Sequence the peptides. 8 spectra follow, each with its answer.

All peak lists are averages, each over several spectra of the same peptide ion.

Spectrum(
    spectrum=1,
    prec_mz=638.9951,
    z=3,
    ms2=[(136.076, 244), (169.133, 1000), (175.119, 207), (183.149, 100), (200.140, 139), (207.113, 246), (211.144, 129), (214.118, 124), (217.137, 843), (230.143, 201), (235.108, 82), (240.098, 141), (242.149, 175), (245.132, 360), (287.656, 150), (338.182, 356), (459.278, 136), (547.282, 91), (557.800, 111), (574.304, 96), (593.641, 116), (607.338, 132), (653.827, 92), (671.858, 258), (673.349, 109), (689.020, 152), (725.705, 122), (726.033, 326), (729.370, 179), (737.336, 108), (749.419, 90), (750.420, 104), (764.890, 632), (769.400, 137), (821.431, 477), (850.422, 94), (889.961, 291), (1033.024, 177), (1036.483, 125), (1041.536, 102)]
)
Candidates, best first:
* QQVN[+0.9840]VPLVADIHFDYR (very likely)
Annotated peaks: 175.12 is y1, 338.18 is y2, 737.34 is y5, 850.42 is y6, 1036.48 is y8, 673.35 is y11 2+, 240.10 is b2-NH3, 136.08 is immonium Y

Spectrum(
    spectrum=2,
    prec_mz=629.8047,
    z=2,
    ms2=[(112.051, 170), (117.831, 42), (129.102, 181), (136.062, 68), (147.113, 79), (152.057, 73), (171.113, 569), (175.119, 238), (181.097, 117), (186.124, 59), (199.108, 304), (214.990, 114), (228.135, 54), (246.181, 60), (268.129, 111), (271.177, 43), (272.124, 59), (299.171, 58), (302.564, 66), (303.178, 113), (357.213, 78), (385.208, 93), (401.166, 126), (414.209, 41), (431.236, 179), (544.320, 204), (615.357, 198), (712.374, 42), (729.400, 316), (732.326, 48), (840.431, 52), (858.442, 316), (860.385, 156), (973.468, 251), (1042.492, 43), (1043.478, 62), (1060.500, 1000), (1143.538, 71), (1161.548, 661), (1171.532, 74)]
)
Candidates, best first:
* PTSDENALQQR (near certain)
Annotated peaks: 175.12 is y1, 303.18 is y2, 431.24 is y3, 544.32 is y4, 615.36 is y5, 729.40 is y6, 858.44 is y7, 973.47 is y8, 1060.50 is y9, 1161.55 is y10, 199.11 is b2, 401.17 is b4, 414.21 is y3-NH3, 712.37 is y6-NH3, 840.43 is y7-H2O, 1042.49 is y9-H2O, 1043.48 is y9-NH3, 1143.54 is y10-H2O, 181.10 is b2-H2O, 268.13 is b3-H2O, 171.11 is a2, 299.17 is internal-NAL

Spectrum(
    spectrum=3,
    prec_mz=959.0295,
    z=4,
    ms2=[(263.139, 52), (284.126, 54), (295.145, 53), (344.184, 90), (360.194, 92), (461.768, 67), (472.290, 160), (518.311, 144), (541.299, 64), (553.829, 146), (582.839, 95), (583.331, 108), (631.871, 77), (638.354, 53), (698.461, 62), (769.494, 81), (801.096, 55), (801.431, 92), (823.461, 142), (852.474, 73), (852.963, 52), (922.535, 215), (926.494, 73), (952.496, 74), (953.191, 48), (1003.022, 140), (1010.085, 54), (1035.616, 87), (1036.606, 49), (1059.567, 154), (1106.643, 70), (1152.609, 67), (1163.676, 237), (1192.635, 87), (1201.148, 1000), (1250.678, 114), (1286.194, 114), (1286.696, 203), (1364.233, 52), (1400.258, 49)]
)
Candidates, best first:
* PLLEELQVLAGVAVPSVITAENGTVFRENLLFTHR (very likely)
Annotated peaks: 952.50 is y16 2+, 1003.02 is y17 2+, 1059.57 is y18 2+, 1152.61 is y20 2+, 1201.15 is y21 2+, 801.10 is y21 3+, 1250.68 is y22 2+, 1286.19 is y23 2+, 1364.23 is y25 2+, 823.46 is b7, 922.54 is b8, 1035.62 is b9, 1106.64 is b10, 1163.68 is b11, 1192.64 is y21-NH3 2+, 801.43 is y21 3+ isotope, 1036.61 is b9 isotope, 1286.70 is y23 2+ isotope

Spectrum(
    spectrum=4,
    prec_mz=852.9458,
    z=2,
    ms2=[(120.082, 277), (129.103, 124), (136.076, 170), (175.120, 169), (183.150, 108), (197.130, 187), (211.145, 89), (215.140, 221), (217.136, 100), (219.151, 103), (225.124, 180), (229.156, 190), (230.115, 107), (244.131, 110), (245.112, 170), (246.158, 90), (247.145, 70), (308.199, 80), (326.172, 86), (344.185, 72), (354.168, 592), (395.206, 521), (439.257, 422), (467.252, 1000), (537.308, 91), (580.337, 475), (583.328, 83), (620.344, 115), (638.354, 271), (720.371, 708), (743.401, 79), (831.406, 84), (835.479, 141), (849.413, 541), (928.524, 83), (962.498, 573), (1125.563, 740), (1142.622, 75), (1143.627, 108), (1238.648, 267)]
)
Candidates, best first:
* Q[-17.0265]IEILYIEPIDGYR (near certain)
Annotated peaks: 175.12 is y1, 395.21 is y3, 720.37 is y6, 849.41 is y7, 962.50 is y8, 1125.56 is y9, 1238.65 is y10, 225.12 is b2, 354.17 is b3, 467.25 is b4, 580.34 is b5, 743.40 is b6, 831.41 is y7-H2O, 197.13 is a2, 326.17 is a3, 439.26 is a4, 183.15 is internal-PI-CO, 211.15 is internal-PI, 136.08 is immonium Y

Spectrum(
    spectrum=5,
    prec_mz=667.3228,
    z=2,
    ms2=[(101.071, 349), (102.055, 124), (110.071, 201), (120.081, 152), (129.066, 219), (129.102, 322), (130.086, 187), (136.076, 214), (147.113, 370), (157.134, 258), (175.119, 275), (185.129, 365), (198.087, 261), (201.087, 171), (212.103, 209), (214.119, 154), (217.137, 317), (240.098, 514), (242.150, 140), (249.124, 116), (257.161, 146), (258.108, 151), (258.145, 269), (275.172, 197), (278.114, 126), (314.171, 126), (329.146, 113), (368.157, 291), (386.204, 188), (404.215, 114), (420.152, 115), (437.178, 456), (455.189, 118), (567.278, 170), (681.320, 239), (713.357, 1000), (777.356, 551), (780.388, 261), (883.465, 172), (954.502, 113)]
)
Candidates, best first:
* Q[-17.0265]QQSVVNYEQK (near certain)
Annotated peaks: 147.11 is y1, 275.17 is y2, 404.22 is y3, 567.28 is y4, 681.32 is y5, 780.39 is y6, 240.10 is b2, 368.16 is b3, 455.19 is b4, 129.10 is y1-H2O, 130.09 is y1-NH3, 257.16 is y2-H2O, 258.15 is y2-NH3, 386.20 is y3-H2O, 437.18 is b4-H2O, 212.10 is a2, 101.07 is immonium Q, 102.06 is immonium E, 136.08 is immonium Y

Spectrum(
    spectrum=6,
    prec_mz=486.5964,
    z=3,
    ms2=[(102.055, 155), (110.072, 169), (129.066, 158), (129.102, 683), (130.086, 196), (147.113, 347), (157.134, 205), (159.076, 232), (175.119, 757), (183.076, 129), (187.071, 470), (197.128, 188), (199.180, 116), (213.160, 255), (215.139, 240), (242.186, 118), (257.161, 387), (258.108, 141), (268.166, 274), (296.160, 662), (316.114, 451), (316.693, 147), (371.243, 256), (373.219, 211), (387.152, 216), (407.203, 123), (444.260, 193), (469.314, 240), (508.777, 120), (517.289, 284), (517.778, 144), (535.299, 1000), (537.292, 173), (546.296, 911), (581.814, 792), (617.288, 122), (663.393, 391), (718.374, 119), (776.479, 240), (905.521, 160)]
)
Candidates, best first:
* Q[-17.0265]ALAGEEIKPGPHK (near certain)
Annotated peaks: 147.11 is y1, 535.30 is y5, 663.39 is y6, 776.48 is y7, 905.52 is y8, 546.30 is y10 2+, 581.81 is y11 2+, 183.08 is b2, 296.16 is b3, 129.10 is y1-H2O, 130.09 is y1-NH3, 444.26 is y8-H2O 2+, 508.78 is y9-H2O 2+, 537.29 is y10-H2O 2+, 268.17 is a3, 129.07 is internal-AG, 159.08 is internal-GE-CO, 187.07 is internal-GE, 242.19 is internal-IK, 258.11 is internal-AGE, 316.11 is internal-GEE, 387.15 is internal-AGEE, 102.06 is immonium E, 110.07 is immonium H

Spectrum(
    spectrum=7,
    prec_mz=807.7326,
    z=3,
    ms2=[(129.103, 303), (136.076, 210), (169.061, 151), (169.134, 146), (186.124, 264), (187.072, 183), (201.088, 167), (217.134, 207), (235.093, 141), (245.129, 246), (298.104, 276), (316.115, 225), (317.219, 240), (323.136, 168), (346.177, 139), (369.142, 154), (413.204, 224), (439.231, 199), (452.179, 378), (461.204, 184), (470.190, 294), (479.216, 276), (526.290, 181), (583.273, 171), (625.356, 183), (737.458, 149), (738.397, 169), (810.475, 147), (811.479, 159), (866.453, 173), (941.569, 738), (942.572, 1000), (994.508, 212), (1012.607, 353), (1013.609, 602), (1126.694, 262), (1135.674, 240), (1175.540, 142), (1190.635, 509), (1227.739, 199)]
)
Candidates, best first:
* QGDDINLYGPGTPVQQWITYR (very likely)
Annotated peaks: 439.23 is y3, 738.40 is y5, 866.45 is y6, 994.51 is y7, 1190.64 is y9, 169.06 is b2-NH3, 136.08 is immonium Y

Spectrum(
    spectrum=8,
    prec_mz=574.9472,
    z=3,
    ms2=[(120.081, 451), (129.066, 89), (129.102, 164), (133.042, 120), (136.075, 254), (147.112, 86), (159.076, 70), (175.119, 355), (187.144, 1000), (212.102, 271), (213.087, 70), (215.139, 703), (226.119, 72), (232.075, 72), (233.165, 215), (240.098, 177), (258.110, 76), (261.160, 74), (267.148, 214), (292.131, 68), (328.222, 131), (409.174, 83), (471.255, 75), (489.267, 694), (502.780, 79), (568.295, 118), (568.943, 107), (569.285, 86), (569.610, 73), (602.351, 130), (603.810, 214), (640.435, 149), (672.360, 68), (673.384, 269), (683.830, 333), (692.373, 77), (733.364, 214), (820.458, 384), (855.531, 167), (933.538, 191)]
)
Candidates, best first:
* QEVC[+57.0215]AMMALNMLRR (very likely)
Annotated peaks: 175.12 is y1, 502.78 is y8 2+, 568.30 is y9 2+, 603.81 is y10 2+, 683.83 is y11 2+, 733.36 is y12 2+, 258.11 is b2, 672.36 is y5-NH3, 240.10 is b2-H2O, 568.94 is precursor-H2O 3+, 133.04 is immonium C(cam), 569.29 is precursor-H2O 3+ isotope, 569.61 is precursor-H2O 3+ 2nd isotope

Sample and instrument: Sample: Escherichia coli. Fragmented by HCD.